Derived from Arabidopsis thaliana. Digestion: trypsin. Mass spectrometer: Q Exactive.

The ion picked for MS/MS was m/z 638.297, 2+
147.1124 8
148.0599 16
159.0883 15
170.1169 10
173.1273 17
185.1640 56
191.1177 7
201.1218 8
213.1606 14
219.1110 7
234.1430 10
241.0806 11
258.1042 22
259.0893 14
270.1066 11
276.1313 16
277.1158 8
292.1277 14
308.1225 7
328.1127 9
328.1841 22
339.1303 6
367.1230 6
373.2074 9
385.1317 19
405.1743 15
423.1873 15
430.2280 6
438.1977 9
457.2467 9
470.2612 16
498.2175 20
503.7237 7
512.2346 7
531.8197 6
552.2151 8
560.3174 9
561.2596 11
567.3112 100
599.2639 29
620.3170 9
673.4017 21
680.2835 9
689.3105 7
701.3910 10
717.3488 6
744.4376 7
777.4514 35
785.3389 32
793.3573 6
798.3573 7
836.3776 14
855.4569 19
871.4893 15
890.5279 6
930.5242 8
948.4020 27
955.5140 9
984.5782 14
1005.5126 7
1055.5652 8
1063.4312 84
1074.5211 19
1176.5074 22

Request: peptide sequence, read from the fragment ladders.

Since the precursor at m/z 638.297 has charge 2+, its neutral mass is 1274.579 Da.

y series, C-terminal end first, starting from the mass of water plus a proton (19.018):
y1 147.1124: +128.0946 = K
y2 234.1430: +87.0306 = S
y4 512.2346: +278.0916 = a gap, perhaps D + Y, or F + M, or M + M(+15.99)
y5 599.2639: +87.0293 = S
y6 785.3389: +186.0750 = W
y7 948.4020: +163.0631 = Y
y8 1063.4312: +115.0292 = D
y9 1176.5074: +113.0762 = L/I
Last y -> MH+ (whole peptide): 99.08 = V

b series (read from the N-terminus; start 1.007, a proton):
b2 213.1606: +212.1533 = a gap, perhaps L/I + V
b3 328.1841: +115.0235 = D

So far the sequence reads VLDYWS{278.0916}SK, with masses in place of the unread parts. L is written for L/I.

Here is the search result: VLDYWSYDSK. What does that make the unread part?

The gap of 278.0916 is YD, calculated 278.090.
Total: 1274.582 Da calculated, 1274.579 Da from the precursor.

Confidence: 0.99
Peak annotations: 147.1124 is y1, 234.1430 is y2, 512.2346 is y4, 599.2639 is y5, 785.3389 is y6, 948.4020 is y7, 1063.4312 is y8, 1176.5074 is y9, 213.1606 is b2, 328.1841 is b3, 185.1640 is a2, 159.0883 is immonium W